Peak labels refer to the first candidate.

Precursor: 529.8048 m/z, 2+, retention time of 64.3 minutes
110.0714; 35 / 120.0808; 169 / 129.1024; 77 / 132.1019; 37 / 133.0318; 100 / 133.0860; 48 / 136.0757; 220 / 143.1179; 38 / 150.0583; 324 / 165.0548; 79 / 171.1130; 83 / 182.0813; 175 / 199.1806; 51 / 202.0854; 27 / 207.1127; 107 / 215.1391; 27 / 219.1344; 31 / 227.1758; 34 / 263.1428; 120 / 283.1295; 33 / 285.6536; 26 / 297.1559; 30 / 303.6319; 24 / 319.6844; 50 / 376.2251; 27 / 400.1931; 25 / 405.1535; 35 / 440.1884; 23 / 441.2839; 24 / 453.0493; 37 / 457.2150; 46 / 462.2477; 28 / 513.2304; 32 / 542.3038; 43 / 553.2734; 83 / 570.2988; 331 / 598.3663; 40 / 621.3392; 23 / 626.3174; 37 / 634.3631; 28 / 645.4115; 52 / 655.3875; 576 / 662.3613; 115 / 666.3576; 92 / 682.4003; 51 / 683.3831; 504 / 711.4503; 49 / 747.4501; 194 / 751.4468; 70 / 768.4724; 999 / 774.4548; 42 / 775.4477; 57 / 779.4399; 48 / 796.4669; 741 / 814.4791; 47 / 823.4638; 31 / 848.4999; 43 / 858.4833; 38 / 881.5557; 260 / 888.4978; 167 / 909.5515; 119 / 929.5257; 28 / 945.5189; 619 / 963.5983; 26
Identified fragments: y1 = 150.0583 | y2 = 263.1428 | y3 = 376.2251 | y5 = 645.4115 | y6 = 774.4548 | y7 = 888.4978 | y8 = 945.5189 | b2 = 171.1130 | b5 = 570.2988 | b5 2+ = 285.6536 | b6 = 683.3831 | b7 = 796.4669 | b8 = 909.5515 | b5-NH3 = 553.2734 | b6-NH3 = 666.3576 | b7-NH3 = 779.4399 | a2 = 143.1179 | a5 = 542.3038 | a6 = 655.3875 | a7 = 768.4724 | a8 = 881.5557 | int. LL-CO = 199.1806 | int. LL = 227.1758 | int. NER = 400.1931 | int. GNER = 457.2150
Peptide: LGNERLLLM (0.99)
From protein: Dual specificity protein phosphatase 6 (DUSP6, Q16828) | Observed mass: 1057.595 Da | Order taken from the database: none

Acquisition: The sample was sourced from Homo sapiens. Sample details: material: lung tumor tissue; clinical group: non-small cell lung carcinoma; extract: MHC class I immunoprecipitation (W6/32), eluted peptides. No digest: the peptides were measured without adding a protease. The peptides were measured on orbitrap.